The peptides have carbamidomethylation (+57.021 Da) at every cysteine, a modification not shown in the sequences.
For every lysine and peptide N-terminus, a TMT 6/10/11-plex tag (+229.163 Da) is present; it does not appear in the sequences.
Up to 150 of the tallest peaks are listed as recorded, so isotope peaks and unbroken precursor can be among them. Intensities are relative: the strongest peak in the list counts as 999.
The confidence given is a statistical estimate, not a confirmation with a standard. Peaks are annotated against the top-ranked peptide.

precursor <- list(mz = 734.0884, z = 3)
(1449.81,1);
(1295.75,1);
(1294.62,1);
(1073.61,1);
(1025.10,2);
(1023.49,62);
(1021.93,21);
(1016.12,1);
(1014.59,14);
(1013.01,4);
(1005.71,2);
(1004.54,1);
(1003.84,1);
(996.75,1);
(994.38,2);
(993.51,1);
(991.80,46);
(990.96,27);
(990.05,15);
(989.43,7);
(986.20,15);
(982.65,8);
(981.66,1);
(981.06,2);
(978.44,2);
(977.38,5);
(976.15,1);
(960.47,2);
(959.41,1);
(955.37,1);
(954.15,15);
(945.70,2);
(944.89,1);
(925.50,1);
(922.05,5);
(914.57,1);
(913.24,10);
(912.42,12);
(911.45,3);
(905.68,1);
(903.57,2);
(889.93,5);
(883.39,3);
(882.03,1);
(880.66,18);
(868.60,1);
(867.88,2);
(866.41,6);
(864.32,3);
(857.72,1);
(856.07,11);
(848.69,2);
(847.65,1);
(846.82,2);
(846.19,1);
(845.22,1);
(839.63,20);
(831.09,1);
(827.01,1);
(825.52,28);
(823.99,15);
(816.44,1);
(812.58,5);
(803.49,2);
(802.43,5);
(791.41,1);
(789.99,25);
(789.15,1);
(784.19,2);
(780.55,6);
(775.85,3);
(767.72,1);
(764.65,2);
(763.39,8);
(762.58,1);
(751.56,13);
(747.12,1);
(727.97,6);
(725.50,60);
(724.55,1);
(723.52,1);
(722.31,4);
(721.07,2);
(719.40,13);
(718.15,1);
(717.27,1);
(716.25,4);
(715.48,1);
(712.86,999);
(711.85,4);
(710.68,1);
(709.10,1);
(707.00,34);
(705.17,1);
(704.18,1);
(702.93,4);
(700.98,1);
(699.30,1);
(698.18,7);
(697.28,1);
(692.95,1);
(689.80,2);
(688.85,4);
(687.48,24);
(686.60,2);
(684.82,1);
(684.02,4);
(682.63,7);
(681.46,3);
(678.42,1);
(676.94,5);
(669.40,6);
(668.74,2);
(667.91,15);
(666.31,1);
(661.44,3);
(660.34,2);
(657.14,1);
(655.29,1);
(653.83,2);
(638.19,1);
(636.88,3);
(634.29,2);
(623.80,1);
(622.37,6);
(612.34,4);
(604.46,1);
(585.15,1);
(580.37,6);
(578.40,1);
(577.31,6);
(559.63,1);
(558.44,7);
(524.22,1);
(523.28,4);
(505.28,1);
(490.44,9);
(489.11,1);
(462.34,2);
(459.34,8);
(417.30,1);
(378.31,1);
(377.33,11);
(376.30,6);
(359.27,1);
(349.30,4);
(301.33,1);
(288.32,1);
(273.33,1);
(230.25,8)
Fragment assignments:
725.50 b(9)^2+
789.99 b(10)^2+
839.63 b(11)^2+
Rank 1: FLSGETLKDEVM(+15.99)K [highly likely, 90%]
Mods: oxidation on M12
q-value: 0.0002
Source protein: Small ribosomal subunit protein uS5 (PAPYR_3438, A0ABQ9YN29)
Residues: 87-99
Protein's organism: Paratrimastix pyriformis
Order not shown by the fragments: F1-D9, M12-K13

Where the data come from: In terms of species, the sample is from Paratrimastix pyriformis. Experimental condition: material: cells; tmt channels: differential centrifugation subcellular fractions (LOPIT). Digestion enzyme: trypsin. Fragmentation was carried out by CID, with Orbitrap Fusion as the instrument. Expect fragment mass errors of up to 0.5 m/z.